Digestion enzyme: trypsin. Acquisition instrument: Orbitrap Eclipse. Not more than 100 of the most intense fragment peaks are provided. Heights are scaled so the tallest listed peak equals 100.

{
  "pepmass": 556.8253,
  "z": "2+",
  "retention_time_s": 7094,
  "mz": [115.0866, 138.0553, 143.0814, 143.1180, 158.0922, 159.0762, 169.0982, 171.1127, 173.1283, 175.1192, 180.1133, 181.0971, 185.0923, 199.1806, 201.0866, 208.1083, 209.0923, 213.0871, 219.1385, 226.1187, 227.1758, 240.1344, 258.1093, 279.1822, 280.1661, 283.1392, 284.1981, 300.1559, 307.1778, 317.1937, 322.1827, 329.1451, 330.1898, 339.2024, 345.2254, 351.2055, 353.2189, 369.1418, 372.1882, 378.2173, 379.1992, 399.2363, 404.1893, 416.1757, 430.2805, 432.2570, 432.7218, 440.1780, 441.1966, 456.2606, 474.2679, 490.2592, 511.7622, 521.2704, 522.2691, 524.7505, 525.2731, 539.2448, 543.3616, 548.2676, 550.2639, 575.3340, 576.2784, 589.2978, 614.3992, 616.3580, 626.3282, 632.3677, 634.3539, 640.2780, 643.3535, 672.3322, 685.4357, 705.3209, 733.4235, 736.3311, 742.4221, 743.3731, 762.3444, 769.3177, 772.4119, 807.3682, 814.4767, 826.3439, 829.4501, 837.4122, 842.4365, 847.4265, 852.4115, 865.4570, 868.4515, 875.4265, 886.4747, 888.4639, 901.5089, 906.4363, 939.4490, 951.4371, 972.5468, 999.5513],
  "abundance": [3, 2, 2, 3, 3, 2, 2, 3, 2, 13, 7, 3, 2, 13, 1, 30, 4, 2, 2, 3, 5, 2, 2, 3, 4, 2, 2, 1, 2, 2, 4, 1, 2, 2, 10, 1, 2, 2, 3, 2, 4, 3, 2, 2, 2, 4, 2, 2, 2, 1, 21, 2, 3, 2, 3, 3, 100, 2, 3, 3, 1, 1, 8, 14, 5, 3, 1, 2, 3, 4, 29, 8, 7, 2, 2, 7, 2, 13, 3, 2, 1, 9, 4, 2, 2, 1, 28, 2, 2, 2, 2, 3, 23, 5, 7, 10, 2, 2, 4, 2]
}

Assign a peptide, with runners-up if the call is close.
LLGSVPANVSR (high, 99%)

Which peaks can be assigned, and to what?
158.0922 [y1-NH3]; 175.1192 [y1]; 199.1806 [a2]; 227.1758 [b2]; 284.1981 [b3]; 322.1827 [y6(2+)]; 353.2189 [b4-H2O]; 626.3282 [y6-NH3]; 643.3535 [y6]; 742.4221 [y7]; 829.4501 [y8]; 886.4747 [y9]; 999.5513 [y10]
Another precursor seems to contribute: AAASEAALLAAR, 2+, precursor 557.81. Ions: 143.0814 [b2]; 317.1937 [y3]; 430.2805 [y4]; 543.3616 [y5]; 614.3992 [y6]; 685.4357 [y7]; 814.4767 [y8]; 901.5089 [y9]; 972.5468 [y10]